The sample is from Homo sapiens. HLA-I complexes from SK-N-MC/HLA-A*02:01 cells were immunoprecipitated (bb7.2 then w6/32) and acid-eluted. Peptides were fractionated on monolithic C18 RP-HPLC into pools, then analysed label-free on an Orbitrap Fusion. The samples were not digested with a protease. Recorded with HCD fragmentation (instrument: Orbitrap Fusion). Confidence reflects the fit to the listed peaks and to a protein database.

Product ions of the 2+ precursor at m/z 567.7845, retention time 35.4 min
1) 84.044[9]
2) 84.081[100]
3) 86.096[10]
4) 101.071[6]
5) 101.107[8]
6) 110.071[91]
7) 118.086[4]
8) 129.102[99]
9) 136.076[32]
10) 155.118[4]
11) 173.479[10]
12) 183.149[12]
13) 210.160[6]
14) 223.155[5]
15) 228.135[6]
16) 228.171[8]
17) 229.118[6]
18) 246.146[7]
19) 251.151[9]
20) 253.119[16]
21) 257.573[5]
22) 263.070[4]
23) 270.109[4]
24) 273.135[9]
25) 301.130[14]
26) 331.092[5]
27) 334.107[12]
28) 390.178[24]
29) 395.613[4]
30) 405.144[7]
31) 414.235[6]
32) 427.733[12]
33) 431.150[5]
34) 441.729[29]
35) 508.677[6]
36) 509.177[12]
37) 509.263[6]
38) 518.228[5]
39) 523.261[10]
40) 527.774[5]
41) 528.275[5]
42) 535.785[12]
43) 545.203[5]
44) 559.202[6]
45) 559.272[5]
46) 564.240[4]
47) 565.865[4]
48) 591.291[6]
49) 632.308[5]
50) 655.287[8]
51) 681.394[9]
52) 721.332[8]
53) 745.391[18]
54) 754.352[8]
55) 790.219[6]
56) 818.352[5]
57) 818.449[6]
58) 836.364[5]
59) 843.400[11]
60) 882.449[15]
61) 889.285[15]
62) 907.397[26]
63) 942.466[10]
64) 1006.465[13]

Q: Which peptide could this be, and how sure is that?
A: KVADM[Oxidation]ALHYA (secure, 99%)

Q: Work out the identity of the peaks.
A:
| m/z | ion |
|---|---|
| 84.081 | imm. K-NH3 |
| 110.071 | imm. H |
| 136.076 | imm. Y |
| 441.729 | b8(2+) |
| 907.397 | y8 |
| 390.178 | y3 |
| 745.391 | b7 |
| 253.119 | y2 |
| 882.449 | b8 |
| 301.130 | internal HY |
| 1006.465 | y9 |
| 535.785 | prec-CH4SO(2+) |
| 334.107 | internal ADM[Oxidation] |
| 843.400 | y8-CH4SO |
| 86.096 | imm. L/I |
| 942.466 | y9-CH4SO |
| 523.261 | b9(2+) |
| 681.394 | b7-CH4SO |
| 251.151 | internal LH |
| 273.135 | internal HY-CO |
| 721.332 | y6 |
| 228.171 | b2 |
| 101.107 | a1 |
| 405.144 | internal ADM[Oxidation]A |
| 818.449 | b8-CH4SO |
| 414.235 | b4 |
| 210.160 | b2-H2O |
| 836.364 | y7 |
| 559.272 | prec-NH3(2+) |
| 818.352 | y7-H2O |
| 632.308 | b6 |
| 223.155 | internal LH-CO |
| 263.070 | internal DM[Oxidation] |

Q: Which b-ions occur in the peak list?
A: b2, b4, b6, b7, b8 and b9.

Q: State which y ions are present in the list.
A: y2, y3, y6, y7, y8 and y9.

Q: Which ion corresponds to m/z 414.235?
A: The annotation at m/z 414.235 is b4, which stands for the first 4 residues (KVAD), charge 1+.

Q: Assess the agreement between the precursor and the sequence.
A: The theoretical m/z is 567.7842, which gives an error of +0.5 ppm.